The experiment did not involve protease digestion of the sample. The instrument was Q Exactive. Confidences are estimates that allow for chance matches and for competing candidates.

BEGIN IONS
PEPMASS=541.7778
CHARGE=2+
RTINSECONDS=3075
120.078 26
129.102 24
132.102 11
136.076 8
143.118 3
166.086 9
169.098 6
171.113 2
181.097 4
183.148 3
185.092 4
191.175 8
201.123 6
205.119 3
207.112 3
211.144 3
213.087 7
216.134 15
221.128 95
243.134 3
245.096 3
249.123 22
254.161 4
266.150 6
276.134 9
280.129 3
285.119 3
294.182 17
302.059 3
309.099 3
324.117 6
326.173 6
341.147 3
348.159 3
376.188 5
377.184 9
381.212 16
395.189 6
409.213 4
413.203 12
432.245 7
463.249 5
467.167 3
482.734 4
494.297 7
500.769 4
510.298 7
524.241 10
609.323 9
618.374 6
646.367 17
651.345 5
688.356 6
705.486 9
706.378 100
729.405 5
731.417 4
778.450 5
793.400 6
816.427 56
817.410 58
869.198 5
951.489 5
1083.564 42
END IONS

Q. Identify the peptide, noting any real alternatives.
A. TFQPDLSKF
Estimated confidence: almost certain

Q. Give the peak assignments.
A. 166.086 [y1] | 294.182 [y2] | 381.212 [y3] | 494.297 [y4] | 609.323 [y5] | 706.378 [y6] | 249.123 [b2] | 377.184 [b3] | 816.427 [y7-18] | 817.410 [y7-17] | 409.213 [y7-17^2] | 221.128 [a2] | 185.092 [int. PD-28] | 201.123 [int. LS] | 213.087 [int. PD] | 216.134 [int. SK] | 276.134 [int. FQ] | 326.173 [int. PDL] | 341.147 [int. QPD] | 413.203 [int. PDLS] | 120.078 [F immonium]